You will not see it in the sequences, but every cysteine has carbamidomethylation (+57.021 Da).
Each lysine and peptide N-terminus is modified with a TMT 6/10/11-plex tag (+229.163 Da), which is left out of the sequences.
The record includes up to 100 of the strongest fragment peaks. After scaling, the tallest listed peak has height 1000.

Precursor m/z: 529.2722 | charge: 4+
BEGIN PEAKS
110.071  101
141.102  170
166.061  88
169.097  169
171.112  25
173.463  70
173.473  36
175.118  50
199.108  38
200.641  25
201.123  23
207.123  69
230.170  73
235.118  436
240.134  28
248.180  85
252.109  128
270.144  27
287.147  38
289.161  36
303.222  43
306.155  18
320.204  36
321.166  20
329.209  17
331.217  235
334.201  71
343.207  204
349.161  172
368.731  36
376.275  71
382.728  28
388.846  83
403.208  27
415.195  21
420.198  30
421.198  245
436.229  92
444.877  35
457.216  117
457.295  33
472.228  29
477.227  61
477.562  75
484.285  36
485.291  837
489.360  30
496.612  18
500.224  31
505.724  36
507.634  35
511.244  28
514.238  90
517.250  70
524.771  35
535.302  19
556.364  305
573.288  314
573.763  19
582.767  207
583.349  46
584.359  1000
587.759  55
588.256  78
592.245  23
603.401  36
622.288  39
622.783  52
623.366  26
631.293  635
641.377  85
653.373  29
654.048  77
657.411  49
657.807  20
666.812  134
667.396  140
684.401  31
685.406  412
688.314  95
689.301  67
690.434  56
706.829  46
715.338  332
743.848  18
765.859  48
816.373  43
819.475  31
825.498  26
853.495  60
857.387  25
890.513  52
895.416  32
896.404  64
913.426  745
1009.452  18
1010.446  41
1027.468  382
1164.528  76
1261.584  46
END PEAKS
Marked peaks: 175.118 y1 +R; 289.161 y2 +N; 436.229 y3 +F; 573.288 y4 +H; 287.147 y4^2; 688.314 y5 +D; 816.373 y6 +Q; 913.426 y7 +P; 457.216 y7^2; 1027.468 y8 +N; 514.238 y8^2; 1164.528 y9 +H; 582.767 y9^2; 388.846 y9^3; 1261.584 y10 +P; 631.293 y10^2; 421.198 y10^3; 666.812 y11^2 +A; 444.877 y11^3; 715.338 y12^2 +P; 477.227 y12^3; 765.859 y13^2 +T; 331.217 b1 +T; 485.291 b3 +PG; 584.359 b4 +V; 685.406 b5 +T; 853.495 b7 +PA; 895.416 y7-H2O; 896.404 y7-NH3; 1009.452 y8-H2O; 1010.446 y8-NH3; 505.724 y8-NH3^2; 573.763 y9-H2O^2; 622.288 y10-H2O^2; 622.783 y10-NH3^2; 657.807 y11-H2O^2; 706.829 y12-NH3^2; 667.396 b5-H2O; 535.302 b9-H2O^2; 303.222 a1; 457.295 a3; 556.364 a4; 657.411 a5; 825.498 a7; 524.771 prec-H2O^4; 141.102 internal PA-CO; 169.097 internal PA; 171.112 internal TP-CO; 199.108 internal TP; 201.123 internal VT; 207.123 internal PH-CO; 235.118 internal PH; 252.109 internal HN; 270.144 internal TPA; 306.155 internal APH; 349.161 internal PHN; 403.208 internal PAPH; 420.198 internal APHN; 517.250 internal PAPHN; 689.301 internal PHNPQD; 110.071 imm. H; 230.170 whole tag; 477.562 y12^3+i
Proposed sequence: TPGVTPAPHNPQDHFNR (0.99)
PTMs: only the fixed ones
Elemental formula: C90[13C]4H141N28[15N]O27
Bonds covered: 15 of 16
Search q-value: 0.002
Protein: Uncharacterized protein (CTHT_0064040, G0SEK2)
Position in protein: 59-75
Organism: Chaetomium thermophilum
Peptide ends: one end was not made by the enzyme
Order not fixed by the main ion series: P2-G3

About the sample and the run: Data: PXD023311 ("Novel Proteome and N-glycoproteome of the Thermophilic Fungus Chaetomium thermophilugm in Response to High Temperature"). Taxonomy: Thermochaetoides thermophila. Experimental condition: strain: CGMCC 3.17990; material: mycelium; medium: CCM medium; time: 3 days growth; temperature: 30, 50 and 55 °C mixed in one TMT set; fraction: 4. Digest: trypsin. MS2 spectra: HCD, acquired on Q Exactive Plus.